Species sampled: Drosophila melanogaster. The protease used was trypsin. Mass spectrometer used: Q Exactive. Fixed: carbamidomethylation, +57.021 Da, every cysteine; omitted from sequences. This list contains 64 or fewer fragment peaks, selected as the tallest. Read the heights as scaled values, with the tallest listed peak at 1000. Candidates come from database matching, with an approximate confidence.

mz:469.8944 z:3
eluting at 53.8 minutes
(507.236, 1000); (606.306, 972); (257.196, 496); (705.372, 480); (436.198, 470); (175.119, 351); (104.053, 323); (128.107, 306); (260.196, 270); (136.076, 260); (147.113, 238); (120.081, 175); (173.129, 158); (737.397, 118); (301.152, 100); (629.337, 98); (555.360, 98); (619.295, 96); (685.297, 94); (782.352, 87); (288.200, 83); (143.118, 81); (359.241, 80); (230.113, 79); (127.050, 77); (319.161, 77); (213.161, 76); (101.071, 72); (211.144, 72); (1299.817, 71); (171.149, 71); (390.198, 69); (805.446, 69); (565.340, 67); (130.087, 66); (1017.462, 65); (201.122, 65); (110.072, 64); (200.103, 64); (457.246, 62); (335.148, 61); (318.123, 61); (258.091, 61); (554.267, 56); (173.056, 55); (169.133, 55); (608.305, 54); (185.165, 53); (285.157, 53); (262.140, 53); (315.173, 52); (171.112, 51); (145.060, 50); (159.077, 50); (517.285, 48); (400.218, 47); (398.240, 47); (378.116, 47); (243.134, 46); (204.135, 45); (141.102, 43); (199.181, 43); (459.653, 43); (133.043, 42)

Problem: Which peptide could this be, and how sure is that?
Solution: GDMTGAAVVVATCR
ID confidence: almost certain

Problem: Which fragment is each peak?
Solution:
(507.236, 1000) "y4"; (606.306, 972) "y5"; (257.196, 496) "unknown"; (705.372, 480) "y6"; (436.198, 470) "y3"; (175.119, 351) "y1"; (104.053, 323) "immonium M"; (128.107, 306) "unknown"; (260.196, 270) "unknown"; (136.076, 260) "unknown"; (147.113, 238) "unknown"; (120.081, 175) "unknown"; (173.129, 158) "unknown"; (737.397, 118) "unknown"; (301.152, 100) "int TGAA"; (629.337, 98) "unknown"; (555.360, 98) "unknown"; (619.295, 96) "unknown"; (685.297, 94) "b8-H2O"; (782.352, 87) "unknown"; (288.200, 83) "unknown"; (143.118, 81) "int AV-CO"; (359.241, 80) "unknown"; (230.113, 79) "int TGA"; (127.050, 77) "unknown"; (319.161, 77) "unknown"; (213.161, 76) "unknown"; (101.071, 72) "unknown"; (211.144, 72) "unknown"; (1299.817, 71) "unknown"; (171.149, 71) "unknown"; (390.198, 69) "unknown"; (805.446, 69) "unknown"; (565.340, 67) "unknown"; (130.087, 66) "unknown"; (1017.462, 65) "unknown"; (201.122, 65) "unknown"; (110.072, 64) "unknown"; (200.103, 64) "int GAA"; (457.246, 62) "unknown"; (335.148, 61) "y2"; (318.123, 61) "y2-NH3"; (258.091, 61) "unknown"; (554.267, 56) "unknown"; (173.056, 55) "b2"; (169.133, 55) "unknown"; (608.305, 54) "unknown"; (185.165, 53) "unknown"; (285.157, 53) "unknown"; (262.140, 53) "unknown"; (315.173, 52) "unknown"; (171.112, 51) "int AV"; (145.060, 50) "a2"; (159.077, 50) "int TG"; (517.285, 48) "unknown"; (400.218, 47) "unknown"; (398.240, 47) "unknown"; (378.116, 47) "unknown"; (243.134, 46) "unknown"; (204.135, 45) "unknown"; (141.102, 43) "unknown"; (199.181, 43) "unknown"; (459.653, 43) "unknown"; (133.043, 42) "immonium C(cam)"

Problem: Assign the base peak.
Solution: m/z 507.236 is y4: the last 4 residues (ATCR), charge 1+.

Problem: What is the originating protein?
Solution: Cytosol aminopeptidase (S-Lap1, Q9VSM6), residues 333 to 346 (other genes whose proteins hold it: 1).